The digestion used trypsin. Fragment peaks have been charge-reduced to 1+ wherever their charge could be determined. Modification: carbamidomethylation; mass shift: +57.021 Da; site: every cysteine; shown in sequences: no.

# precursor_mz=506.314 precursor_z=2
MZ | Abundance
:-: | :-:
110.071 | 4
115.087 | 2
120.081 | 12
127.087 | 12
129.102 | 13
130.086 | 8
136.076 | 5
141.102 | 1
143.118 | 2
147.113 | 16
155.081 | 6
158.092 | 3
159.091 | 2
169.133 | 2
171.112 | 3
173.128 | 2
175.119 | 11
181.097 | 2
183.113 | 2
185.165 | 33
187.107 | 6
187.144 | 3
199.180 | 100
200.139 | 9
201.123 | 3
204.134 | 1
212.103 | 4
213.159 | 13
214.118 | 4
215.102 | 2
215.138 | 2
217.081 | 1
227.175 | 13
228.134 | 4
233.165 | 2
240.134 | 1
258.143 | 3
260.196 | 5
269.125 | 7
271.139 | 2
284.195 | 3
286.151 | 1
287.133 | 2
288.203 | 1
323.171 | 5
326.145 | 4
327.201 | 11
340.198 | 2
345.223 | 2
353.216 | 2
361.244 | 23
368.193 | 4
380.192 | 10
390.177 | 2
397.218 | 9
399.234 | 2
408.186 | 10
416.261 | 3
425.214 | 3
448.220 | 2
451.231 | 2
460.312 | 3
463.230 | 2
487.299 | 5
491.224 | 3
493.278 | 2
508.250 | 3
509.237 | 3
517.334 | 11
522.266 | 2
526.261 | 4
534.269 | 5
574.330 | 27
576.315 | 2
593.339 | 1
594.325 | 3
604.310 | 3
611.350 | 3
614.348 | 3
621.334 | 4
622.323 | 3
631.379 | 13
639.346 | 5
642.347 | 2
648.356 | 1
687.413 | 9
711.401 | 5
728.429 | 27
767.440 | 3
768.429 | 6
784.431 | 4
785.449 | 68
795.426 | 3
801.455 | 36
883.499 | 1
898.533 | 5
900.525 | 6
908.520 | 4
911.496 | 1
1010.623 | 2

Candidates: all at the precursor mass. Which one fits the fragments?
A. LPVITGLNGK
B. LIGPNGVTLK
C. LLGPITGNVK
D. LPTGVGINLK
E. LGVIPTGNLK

Selected: B, LIGPNGVTLK. The counts of b and y ions that match are 3 for A, 11 for B, 7 for C, 3 for D and 4 for E.

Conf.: very strong, 99%
Peak identities:
- int(GP-CO), 127.087
- y1-H2O, 129.102
- y1-NH3, 130.086
- int(IG-CO), 143.118
- y1, 147.113
- int(GP), 155.081
- int(IG), 171.112
- int(VT-CO), 173.128
- int(VT-H2O), 183.113
- int(TL-CO), 187.144
- a2, 199.180
- int(VT), 201.123
- int(PN), 212.103
- int(TL), 215.138
- b2, 227.175
- int(GVT-H2O), 240.134
- int(GVT), 258.143
- y2, 260.196
- int(GPN), 269.125
- int(NGV), 271.139
- b3, 284.195
- int(GPNG), 326.145
- y3, 361.244
- int(PNGV), 368.193
- y4, 460.312
- y5, 517.334
- y6-NH3, 614.348
- y6, 631.379
- y7-NH3, 711.401
- y7, 728.429
- y8-H2O, 767.440
- y8-NH3, 768.429
- y8, 785.449
- y9, 898.533